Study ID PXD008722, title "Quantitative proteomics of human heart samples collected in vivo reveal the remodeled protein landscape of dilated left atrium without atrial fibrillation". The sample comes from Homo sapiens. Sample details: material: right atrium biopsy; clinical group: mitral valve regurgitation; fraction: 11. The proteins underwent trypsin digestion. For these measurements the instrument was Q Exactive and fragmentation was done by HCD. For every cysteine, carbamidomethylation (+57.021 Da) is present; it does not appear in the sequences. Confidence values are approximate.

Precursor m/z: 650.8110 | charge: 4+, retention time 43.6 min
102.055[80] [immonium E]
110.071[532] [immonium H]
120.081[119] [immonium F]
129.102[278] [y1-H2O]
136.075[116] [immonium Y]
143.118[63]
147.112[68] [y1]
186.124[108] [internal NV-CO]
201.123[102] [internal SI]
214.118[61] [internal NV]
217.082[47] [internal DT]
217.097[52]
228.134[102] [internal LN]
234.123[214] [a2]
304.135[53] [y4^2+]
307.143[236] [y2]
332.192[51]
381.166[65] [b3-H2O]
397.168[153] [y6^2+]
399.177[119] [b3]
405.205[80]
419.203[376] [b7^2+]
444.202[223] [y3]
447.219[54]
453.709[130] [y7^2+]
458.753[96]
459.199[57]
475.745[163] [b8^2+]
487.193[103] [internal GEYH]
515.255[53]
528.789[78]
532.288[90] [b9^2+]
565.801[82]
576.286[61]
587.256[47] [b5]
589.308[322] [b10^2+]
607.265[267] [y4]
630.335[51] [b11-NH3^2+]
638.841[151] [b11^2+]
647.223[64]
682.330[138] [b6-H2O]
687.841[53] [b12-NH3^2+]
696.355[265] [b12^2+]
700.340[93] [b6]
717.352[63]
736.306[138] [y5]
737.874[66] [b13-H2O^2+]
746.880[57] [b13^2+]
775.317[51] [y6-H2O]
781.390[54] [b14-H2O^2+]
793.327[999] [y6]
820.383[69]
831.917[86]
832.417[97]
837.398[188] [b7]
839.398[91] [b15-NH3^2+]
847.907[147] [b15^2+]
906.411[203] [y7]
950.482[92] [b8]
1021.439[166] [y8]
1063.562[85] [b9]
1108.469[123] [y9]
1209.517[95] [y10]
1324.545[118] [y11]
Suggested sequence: NFHTSIHILNVDTSDIGEYHCK
Conf.: confident
Other contenders: none in contention
Precursor error: +0.9 ppm
Share of listed intensity explained: 87%
Bonds covered: 18 of 21
Organism: Homo sapiens
Stretches of unproven order: N1-H3, T4-S5